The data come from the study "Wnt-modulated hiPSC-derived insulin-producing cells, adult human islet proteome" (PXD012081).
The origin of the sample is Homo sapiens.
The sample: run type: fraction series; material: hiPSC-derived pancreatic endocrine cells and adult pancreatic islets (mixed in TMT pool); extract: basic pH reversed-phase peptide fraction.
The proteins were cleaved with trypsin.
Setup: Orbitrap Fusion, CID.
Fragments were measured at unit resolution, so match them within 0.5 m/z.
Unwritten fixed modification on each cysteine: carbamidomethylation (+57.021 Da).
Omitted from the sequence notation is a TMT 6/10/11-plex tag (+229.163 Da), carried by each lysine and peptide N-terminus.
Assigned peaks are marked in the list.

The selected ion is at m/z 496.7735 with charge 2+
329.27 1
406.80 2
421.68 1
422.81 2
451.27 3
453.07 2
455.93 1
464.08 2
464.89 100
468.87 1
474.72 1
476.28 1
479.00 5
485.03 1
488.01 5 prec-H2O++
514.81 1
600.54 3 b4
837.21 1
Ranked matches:
* AVAEM[Oxidation]AR | possible, 60%
Precursor neutral mass: 991.532 Da